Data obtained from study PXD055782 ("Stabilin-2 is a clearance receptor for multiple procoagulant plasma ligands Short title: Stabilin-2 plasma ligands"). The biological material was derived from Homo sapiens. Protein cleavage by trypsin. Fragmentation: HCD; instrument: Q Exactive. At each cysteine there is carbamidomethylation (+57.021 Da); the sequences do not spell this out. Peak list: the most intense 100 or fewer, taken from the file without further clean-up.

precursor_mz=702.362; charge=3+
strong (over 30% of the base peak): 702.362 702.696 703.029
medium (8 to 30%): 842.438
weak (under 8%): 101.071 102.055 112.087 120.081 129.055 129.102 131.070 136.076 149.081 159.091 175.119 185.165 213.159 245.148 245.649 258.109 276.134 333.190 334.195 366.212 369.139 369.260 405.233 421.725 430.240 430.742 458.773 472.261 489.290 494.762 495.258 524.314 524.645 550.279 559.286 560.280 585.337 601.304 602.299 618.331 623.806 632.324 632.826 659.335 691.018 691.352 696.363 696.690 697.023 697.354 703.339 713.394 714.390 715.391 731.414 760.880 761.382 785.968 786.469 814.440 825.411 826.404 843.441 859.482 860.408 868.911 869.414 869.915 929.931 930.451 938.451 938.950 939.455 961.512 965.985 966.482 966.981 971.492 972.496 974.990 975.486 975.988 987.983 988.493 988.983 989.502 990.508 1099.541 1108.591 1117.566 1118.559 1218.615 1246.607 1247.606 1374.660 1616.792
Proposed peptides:
  IVRSEQEFQEQLESARR: 99%
Explained intensity: 90%
Cleavages seen: 12 of 16
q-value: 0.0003
Observed mass: 2104.064 Da
Identified fragments:
- y1 +R, 175.119
- y4 +SAR, 489.290
- y4++, 245.148
- y5 +E, 618.331
- y6 +L, 731.414
- y6++, 366.212
- y7 +Q, 859.482
- y7++, 430.240
- y8++ +E, 494.762
- y10++ +FQ, 632.324
- y12++ +QE, 760.880
- y14++ +SE, 868.911
- b2 +IV, 213.159
- b3 +R, 369.260
- b5 +SE, 585.337
- b6 +Q, 713.394
- b7 +E, 842.438
- b7++, 421.725
- b8 +F, 989.502
- b9 +Q, 1117.566
- b9++, 559.286
- b10 +E, 1246.607
- b10++, 623.806
- b11 +Q, 1374.660
- b13 +LE, 1616.792
- b16++ +SAR, 965.985
- y4-NH3, 472.261
- y5-NH3, 601.304
- y6-NH3, 714.390
- y14-NH3++, 860.408
- y15-NH3++, 938.451
- y16-NH3++, 987.983
- b8-H2O, 971.492
- b9-H2O, 1099.541
- b9-H2O++, 550.279
- a2, 185.165
- a7, 814.440
- a8, 961.512
- a10, 1218.615
- prec-H2O+++, 696.363
- prec-NH3+++, 696.690
- prec+++, 702.362
- EQ internal, 258.109
- FQ internal, 276.134
- imm Q, 101.071
- imm E, 102.055
- imm R-NH3, 112.087
- imm F, 120.081
- y4++ 13C, 245.649
- y7++ 13C, 430.742
- y10++ 13C, 632.826
- prec-NH3+++ 13C, 697.023
- prec-NH3+++ 13C2, 697.354
- prec+++ 13C, 702.696
- prec+++ 13C2, 703.029
- y6-NH3 13C, 715.391
- y12++ 13C, 761.382
- b7 13C, 843.441
- y14++ 13C, 869.414
- y14++ 13C2, 869.915
- y15-NH3++ 13C, 938.950
- y15-NH3++ 13C2, 939.455
- b16++ 13C, 966.482
- b16++ 13C2, 966.981
- b8-H2O 13C, 972.496
- y16-NH3++ 13C, 988.493
- b8 13C, 990.508
- b10 13C, 1247.606